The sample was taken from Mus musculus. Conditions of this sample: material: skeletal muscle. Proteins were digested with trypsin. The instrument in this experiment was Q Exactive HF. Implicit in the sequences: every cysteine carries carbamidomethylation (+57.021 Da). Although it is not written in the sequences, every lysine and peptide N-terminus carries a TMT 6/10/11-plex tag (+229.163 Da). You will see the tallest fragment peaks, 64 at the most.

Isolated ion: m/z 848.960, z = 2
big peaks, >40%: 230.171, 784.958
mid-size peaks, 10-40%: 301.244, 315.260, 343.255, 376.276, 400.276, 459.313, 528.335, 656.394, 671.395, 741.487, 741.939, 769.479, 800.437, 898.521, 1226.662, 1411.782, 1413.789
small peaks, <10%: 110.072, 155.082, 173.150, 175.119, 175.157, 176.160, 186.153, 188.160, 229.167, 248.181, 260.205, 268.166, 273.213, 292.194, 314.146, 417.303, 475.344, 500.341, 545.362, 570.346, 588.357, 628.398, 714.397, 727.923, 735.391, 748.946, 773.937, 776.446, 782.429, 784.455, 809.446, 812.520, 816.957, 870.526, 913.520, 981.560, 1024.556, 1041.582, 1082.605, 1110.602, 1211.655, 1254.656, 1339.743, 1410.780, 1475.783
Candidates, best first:
1. IGQQIEM[+15.9949]EM[+15.9949]K (0.99)
Modified residues: oxidation on M7 and oxidation on M9
Elemental formula: C66[13C]8H127N15[15N]2O23S2
Calculated mass: 1695.8941 Da
Explained intensity: 53%
Bond coverage: 7 of 9
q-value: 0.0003
Organism: Mus musculus
Observed mass: 1695.905 Da
Fragment ions:
376.276: y1
343.255: b1
400.276: b2
528.335: b3
656.394: b4
769.479: b5
898.521: b6
459.313: y2-CH4SO
588.357: y3-CH4SO
735.391: y4-CH4SO
981.560: b7-CH4SO
1110.602: b8-CH4SO
315.260: a1
500.341: a3
628.398: a4
741.487: a5
870.526: a6
816.957: parent-CH4SO++
314.146: internal GQQ
230.171: whole tag